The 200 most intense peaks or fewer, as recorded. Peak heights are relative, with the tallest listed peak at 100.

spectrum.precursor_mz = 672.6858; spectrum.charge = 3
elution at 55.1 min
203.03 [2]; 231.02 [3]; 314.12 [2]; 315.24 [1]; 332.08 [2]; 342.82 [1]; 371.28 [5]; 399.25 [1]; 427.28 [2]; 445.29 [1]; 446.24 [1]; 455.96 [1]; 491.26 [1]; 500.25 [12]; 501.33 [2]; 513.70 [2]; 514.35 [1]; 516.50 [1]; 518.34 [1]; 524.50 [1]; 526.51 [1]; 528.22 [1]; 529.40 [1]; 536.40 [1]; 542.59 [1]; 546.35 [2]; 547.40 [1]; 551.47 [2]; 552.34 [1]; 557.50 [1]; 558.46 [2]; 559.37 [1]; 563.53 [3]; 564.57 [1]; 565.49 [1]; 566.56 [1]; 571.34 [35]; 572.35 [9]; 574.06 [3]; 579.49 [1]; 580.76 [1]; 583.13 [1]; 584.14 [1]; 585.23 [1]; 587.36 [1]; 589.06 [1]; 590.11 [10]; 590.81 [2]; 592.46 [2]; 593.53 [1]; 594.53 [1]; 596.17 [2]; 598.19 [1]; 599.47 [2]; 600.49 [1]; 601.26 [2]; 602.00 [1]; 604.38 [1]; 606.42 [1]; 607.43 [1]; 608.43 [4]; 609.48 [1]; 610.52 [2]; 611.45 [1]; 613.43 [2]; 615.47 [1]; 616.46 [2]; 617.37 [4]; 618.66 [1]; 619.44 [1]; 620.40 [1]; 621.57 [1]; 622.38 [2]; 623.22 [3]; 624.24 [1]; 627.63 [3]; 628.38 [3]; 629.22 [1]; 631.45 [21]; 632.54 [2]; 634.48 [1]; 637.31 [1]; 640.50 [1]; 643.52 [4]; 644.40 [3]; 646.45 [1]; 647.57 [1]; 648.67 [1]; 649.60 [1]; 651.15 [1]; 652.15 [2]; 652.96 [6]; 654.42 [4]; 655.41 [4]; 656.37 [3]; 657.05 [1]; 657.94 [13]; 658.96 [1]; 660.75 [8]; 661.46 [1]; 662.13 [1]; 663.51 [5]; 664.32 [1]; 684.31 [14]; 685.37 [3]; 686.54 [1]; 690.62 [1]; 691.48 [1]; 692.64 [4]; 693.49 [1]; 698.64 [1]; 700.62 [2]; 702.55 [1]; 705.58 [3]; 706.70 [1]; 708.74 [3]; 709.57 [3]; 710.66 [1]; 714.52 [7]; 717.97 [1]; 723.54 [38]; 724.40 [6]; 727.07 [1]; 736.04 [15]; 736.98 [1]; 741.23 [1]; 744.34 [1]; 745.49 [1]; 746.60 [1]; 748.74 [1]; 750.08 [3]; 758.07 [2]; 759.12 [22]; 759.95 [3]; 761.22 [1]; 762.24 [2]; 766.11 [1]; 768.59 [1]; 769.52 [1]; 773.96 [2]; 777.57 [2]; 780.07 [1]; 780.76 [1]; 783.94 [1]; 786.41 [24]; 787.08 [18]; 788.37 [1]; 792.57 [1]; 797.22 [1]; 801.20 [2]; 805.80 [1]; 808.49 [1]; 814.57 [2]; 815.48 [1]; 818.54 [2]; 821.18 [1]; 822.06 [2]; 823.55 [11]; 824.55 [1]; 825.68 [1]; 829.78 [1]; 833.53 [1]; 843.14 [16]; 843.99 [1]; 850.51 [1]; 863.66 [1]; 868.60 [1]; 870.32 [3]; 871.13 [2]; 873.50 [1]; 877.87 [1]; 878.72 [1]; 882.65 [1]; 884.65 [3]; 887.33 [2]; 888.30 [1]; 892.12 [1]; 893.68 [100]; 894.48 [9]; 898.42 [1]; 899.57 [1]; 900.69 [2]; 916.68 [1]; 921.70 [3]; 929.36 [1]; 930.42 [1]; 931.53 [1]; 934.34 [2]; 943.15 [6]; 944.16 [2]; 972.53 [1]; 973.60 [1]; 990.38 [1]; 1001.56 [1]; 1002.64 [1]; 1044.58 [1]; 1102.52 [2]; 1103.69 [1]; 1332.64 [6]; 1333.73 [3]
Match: MVTITSEEVRDAIAEPVR, very high, 99%
Mods: none | Cleavages seen: 13 of 17 | Observed mass: 2015.036 Da
Assignments:
b2 231.02
b3-H2O 314.12
y3 371.28
b4-H2O 427.28
y4 500.25
y4 M+1 501.33
y9++ 513.70
y10++ 563.53
y5 571.34
y5 M+1 572.35
y16-H2O+++ 590.11
b11++ 631.45
b12-H2O++ 657.94
y6 684.31
y6 M+1 685.37
b13++ 723.54
y13++ 736.04
b14++ 759.12
y14++ 786.41
b15++ 823.55
y15++ 843.14
y16++ 893.68
b17++ 921.70
y17++ 943.15
b12 1332.64
b12 M+1 1333.73

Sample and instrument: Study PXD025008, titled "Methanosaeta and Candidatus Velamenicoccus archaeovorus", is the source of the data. Digest: trypsin. Spectra from LTQ Orbitrap Velos, fragmentation method CID. Fragment masses are of low resolution, good to about 0.5 m/z.